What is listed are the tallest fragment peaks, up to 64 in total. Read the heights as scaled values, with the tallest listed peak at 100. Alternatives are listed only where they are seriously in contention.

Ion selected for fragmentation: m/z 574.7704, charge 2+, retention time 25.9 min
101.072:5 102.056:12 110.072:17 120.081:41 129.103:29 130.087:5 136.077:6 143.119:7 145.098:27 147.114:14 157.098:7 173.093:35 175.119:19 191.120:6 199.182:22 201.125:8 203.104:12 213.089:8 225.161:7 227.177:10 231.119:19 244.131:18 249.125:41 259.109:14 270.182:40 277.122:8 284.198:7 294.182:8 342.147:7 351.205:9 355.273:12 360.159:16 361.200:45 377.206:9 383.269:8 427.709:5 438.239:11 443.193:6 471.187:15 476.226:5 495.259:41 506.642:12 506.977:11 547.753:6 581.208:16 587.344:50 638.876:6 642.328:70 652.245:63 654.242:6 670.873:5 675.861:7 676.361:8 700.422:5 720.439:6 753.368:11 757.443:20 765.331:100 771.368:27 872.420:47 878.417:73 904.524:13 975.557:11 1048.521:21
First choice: EFTEFGSGFK (confident)
Molecular formula: C54H73N11O17; Monoisotopic mass: 1147.5186 Da; Share of listed intensity explained: 33%; Organism: Acididesulfobacillus acetoxydans; Precursor neutral mass: 1147.526 Da; Order not shown by the fragments: E1-F2
Identified fragments:
642.328,y6
872.420,y8
495.259,y5
120.081,immonium F
249.125,a2
129.103,y1-H2O
771.368,y7
360.159,b3-H2O
147.114,y1
259.109,b2-H2O
102.056,a1
438.239,y4
753.368,y7-H2O
351.205,y3
277.122,b2
294.182,y2
130.087,y1-NH3
427.709,y8-H2O²⁺
Probable co-eluting peptide: TAAFGIPITEK, charge 2, m/z 574.33; its peaks: b2 173.093, b3 244.131, y3 377.206, y5 587.344, y8 904.524, y9 975.557

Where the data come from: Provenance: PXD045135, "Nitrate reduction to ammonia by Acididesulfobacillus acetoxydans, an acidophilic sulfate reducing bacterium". The biological source of the sample is Acididesulfobacillus acetoxydans. Experimental condition: strain: DSM 29876; material: cells; medium: anoxic basal medium with glycerol and yeast extract; time: mid-exponential phase; treatment: nitrate as electron acceptor (20 mM nitrate). Protein digestion was performed with trypsin. Instrument used: Orbitrap Exploris 480. Fragmentation used: HCD.